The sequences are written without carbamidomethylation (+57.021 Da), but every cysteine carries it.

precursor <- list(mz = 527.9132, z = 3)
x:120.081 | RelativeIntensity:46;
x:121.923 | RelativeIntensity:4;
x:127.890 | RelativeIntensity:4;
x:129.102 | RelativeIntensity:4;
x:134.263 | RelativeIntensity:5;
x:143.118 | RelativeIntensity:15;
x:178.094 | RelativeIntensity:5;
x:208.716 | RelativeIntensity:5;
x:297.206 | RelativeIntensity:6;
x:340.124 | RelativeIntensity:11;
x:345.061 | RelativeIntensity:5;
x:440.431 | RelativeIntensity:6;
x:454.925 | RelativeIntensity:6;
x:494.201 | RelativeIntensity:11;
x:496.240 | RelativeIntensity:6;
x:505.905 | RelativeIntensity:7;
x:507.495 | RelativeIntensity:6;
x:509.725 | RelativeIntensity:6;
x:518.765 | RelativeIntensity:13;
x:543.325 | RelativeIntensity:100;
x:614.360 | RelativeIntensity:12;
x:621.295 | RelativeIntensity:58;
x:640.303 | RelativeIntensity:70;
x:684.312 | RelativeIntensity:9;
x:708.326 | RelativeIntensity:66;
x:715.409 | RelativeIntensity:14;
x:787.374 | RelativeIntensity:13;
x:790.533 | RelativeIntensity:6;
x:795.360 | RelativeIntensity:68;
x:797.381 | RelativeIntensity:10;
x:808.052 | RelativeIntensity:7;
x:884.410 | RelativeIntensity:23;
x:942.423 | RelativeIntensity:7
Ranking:
1. HLSSSQFSSGSQSSR (prob. 90%)
Chemical formula: C63H100N22O26; Calculated monoisotopic mass: 1580.7179 Da; Matched intensity: 53%; Backbone bonds with an ion: 5 of 14; Peptide ends: one end was not made by the enzyme; Order not shown by the fragments: H1-Q6, S11-R15
Peak labels:
120.081  F immonium
509.725  b10²⁺
621.295  y6
640.303  b6
708.326  y7
787.374  b7
795.360  y8
942.423  y9

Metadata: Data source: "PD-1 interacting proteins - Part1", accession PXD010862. Species sampled: Mus musculus. The peptides result from digestion with trypsin. Measurements were performed with Orbitrap Fusion Lumos as the instrument. Fragment m/z values are singly charged equivalents where a charge could be assigned, and as recorded otherwise.